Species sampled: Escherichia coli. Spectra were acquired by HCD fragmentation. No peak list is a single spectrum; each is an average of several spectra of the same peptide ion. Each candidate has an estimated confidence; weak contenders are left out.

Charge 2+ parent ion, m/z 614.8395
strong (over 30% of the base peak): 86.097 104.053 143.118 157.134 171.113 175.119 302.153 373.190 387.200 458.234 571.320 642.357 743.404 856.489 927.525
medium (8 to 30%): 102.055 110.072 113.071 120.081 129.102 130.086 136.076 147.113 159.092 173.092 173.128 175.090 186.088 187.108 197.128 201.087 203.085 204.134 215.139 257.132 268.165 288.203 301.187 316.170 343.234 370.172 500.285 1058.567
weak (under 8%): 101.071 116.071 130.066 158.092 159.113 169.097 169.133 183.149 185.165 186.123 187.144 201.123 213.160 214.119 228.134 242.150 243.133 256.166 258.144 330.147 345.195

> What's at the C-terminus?
Arginine, written R.

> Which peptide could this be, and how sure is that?
AVMALTALAPDR
Reliability: 99%
Competing matches: none

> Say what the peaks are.
imm(L/I) (86.097); imm(M) (104.053); a2 (143.118); y1-NH3 (158.092); internal AP (169.097); b2 (171.113); internal TA (173.092); internal MA-CO (175.090); y1 (175.119); internal LT-CO (187.144); internal LT-H2O (197.128); internal MA (203.085); internal LT (215.139); internal ALA (256.166); b3 (302.153); internal MAL (316.170); a4 (345.195); y3-NH3 (370.172); b4 (373.190); y3 (387.200); y4 (458.234); y5 (571.320); y6 (642.357); y7 (743.404); y8 (856.489); y9 (927.525); y10 (1058.567)

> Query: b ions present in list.
b2, b3 and b4.

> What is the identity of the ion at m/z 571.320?
Ion: y5. m/z: 571.320. Corresponds to the last 5 residues (LAPDR), charge 1+.